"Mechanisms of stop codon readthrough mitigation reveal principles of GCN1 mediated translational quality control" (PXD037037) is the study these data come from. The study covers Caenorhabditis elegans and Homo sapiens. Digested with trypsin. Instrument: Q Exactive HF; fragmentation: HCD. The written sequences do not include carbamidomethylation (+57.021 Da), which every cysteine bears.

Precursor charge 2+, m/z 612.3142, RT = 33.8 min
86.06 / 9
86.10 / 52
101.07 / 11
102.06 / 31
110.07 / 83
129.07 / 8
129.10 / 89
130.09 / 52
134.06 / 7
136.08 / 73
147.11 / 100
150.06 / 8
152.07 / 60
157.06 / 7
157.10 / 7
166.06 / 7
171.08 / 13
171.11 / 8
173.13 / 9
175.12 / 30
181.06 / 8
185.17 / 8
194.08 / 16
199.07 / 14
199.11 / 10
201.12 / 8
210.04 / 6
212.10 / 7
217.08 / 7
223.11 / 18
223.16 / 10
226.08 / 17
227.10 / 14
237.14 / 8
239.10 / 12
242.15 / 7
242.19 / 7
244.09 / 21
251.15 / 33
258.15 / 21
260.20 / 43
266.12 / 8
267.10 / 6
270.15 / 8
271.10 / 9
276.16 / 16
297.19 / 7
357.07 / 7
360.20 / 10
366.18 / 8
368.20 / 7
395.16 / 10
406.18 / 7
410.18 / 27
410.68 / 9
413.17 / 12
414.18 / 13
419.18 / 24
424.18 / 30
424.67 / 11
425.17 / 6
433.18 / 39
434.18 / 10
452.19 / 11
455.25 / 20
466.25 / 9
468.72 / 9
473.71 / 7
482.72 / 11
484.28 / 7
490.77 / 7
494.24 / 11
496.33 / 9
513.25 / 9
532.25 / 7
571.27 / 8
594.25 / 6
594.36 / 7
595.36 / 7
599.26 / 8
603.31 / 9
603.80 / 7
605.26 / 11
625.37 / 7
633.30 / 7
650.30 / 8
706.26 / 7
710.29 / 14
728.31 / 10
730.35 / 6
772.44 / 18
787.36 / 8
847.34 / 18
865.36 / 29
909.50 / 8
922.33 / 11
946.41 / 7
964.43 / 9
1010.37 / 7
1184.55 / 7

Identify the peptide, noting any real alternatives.
ENAHFEHVIK (0.99)

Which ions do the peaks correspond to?
y1 147.11 | y2 260.20 | y4 496.33 | y5 625.37 | y6 772.44 | y7 909.50 | y7^2 455.25 | y8^2 490.77 | b2 244.09 | b4 452.19 | b5 599.26 | b6 728.31 | b7 865.36 | b7^2 433.18 | b8 964.43 | b8^2 482.72 | y1-H2O 129.10 | y1-NH3 130.09 | y2-H2O 242.19 | b2-H2O 226.08 | b4-H2O 434.18 | b6-H2O 710.29 | b7-H2O 847.34 | b7-H2O^2 424.18 | b7-NH3^2 424.67 | b8-H2O 946.41 | b8-H2O^2 473.71 | a1 102.06 | a5 571.27 | precursor-H2O^2 603.31 | precursor-NH3^2 603.80 | internal HV 237.14 | internal EHV 366.18 | internal HFE 414.18 | internal FEHV 513.25 | Imm-L/I 86.10 | Imm-H 110.07

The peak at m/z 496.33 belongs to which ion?
m/z 496.33, ion y4, the last 4 residues (HVIK), charge 1+.

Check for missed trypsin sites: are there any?
None were missed.

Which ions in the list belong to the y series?
y1, y2, y4, y5, y6, y7 and y8.